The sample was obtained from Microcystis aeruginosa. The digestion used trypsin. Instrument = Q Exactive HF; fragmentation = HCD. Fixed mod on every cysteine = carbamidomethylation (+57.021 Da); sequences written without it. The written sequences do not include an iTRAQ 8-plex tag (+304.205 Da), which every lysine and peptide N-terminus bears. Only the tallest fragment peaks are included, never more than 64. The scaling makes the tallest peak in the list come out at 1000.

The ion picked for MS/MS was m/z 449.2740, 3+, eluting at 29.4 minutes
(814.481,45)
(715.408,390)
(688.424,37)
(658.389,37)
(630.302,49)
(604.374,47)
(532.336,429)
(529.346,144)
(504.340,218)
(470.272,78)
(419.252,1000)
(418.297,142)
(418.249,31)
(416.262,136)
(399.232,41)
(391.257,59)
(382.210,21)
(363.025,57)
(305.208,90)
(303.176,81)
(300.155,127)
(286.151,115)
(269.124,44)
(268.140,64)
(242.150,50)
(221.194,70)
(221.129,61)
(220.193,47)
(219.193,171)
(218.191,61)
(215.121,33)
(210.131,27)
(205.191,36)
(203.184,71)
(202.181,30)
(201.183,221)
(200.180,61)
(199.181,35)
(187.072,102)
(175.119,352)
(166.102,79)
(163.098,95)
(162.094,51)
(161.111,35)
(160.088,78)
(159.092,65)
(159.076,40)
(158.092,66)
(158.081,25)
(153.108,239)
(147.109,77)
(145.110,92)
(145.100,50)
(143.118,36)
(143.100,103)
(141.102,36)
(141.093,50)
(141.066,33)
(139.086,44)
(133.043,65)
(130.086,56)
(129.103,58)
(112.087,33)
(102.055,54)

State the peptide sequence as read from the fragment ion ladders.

For the precursor at m/z 449.2740 in charge state 3+, the neutral mass is 1344.800 Da.

Take water plus a proton (19.018) as the start and read the y series from the C-terminus:
y1 175.119: +156.101 = R
y2 303.176: +128.057 = Q
y3 416.262: +113.086 = L/I
y4 529.346: +113.084 = L/I
y5 658.389: +129.043 = E
y6 715.408: +57.019 = G
y7 814.481: +99.073 = V
From the last y ion to the intact peptide (MH+): 531.33 = a gap consistent with A + R, or L/I + N, or Q + V, after taking off the terminal +304.21

The b series is read from the N-terminus and starts from a proton (1.007):
b1 419.252: +418.245 = N with the terminal +304.21
b2 532.336: +113.084 = L/I
b? 688.424: +156.088 = a gap consistent with R, or G + V

The matching peptide is NLVGEIIQR; 1344.803 Da is its calculated mass. The masses do not tell L from I, so that choice is not read from the ladders.

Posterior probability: 0.99
Matched peaks:
102.055	Imm-E
112.087	Imm-R-NH3
158.092	y1-NH3
159.076	GE-CO internal
175.119	y1
187.072	GE internal
242.150	IQ internal
286.151	y2-NH3
300.155	GEI internal
303.176	y2
391.257	a1
399.232	y3-NH3
416.262	y3
419.252	b1
504.340	a2
529.346	y4
532.336	b2
658.389	y5
688.424	b4
715.408	y6
814.481	y7